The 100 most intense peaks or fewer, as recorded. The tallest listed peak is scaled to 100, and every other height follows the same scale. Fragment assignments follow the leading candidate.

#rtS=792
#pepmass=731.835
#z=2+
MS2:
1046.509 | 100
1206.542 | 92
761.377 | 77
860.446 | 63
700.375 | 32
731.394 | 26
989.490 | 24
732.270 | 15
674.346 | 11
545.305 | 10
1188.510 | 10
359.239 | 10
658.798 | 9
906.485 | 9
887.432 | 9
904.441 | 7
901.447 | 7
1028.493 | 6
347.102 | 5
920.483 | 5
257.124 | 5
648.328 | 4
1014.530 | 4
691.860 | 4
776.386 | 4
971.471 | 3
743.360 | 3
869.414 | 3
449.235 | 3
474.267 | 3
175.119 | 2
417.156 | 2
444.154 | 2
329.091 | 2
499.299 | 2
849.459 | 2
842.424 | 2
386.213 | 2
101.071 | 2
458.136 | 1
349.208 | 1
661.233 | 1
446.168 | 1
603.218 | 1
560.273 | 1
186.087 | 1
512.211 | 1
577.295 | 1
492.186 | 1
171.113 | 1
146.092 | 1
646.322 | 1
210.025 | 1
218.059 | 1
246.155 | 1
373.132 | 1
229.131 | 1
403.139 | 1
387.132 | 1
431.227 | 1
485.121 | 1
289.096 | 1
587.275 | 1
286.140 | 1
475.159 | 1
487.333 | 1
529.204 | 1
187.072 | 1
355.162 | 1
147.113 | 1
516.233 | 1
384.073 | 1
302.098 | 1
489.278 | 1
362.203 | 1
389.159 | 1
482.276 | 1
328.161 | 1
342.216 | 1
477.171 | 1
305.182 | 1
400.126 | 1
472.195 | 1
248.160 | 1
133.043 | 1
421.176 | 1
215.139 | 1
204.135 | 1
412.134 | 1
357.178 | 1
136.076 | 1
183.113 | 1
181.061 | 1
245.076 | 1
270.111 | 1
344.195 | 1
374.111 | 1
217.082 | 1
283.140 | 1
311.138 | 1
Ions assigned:
  101.071 a2
  133.043 imm. C(cam)
  175.119 y1
  186.087 internal-GQ
  187.072 internal-GE
  217.082 internal-SE
  218.059 internal-C[Carbamidomethyl]G
  229.131 a3
  246.155 y2
  257.124 b3
  289.096 internal-QC[Carbamidomethyl]
  329.091 internal-C[Carbamidomethyl]GE-H2O
  342.216 y3-NH3
  347.102 internal-C[Carbamidomethyl]GE
  359.239 y3
  389.159 a4
  400.126 b4-NH3
  403.139 internal-GQC[Carbamidomethyl]G
  417.156 b4
  474.267 y4
  475.159 internal-QC[Carbamidomethyl]GE
  545.305 y5
  603.218 b6
  658.798 y12-H2O++
  674.346 y6
  743.360 y7-H2O
  761.377 y7
  860.446 y8
  971.471 y9-H2O
  989.490 y9
  1028.493 y10-H2O
  1046.509 y10
  1206.542 y11
Rank 1: AGQC[Carbamidomethyl]GEVSEADLAR (0.99)
PTMs: carbamidomethylation on C4; Molecular formula: C57H95N19O24S; Calculated monoisotopic mass: 1461.6518 Da; Share of listed intensity explained: 71%; Backbone bonds with an ion: 11 of 13; Source protein: FAD-binding domain-containing protein (PPAR00522_LOCUS5801, A0A7S0UUD0); Protein positions: 292-305; Measured neutral mass: 1461.655 Da; Order taken from the database: A1-Q3
Another precursor seems to contribute: GLDC[Carbamidomethyl]IQQAQSGTGK (2+, m/z 731.85): y1 147.113, b2 171.113, y2 204.135, b3 286.140, y3 305.182, y4 362.203, b4 446.168, y5 449.235, y6 577.295, y7 648.328, y8 776.386

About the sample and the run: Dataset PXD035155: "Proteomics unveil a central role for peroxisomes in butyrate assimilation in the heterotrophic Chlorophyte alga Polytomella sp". Sample organism: Polytomella sp. SAG 198.80. Protease used: trypsin. The spectra were recorded on Q Exactive HF.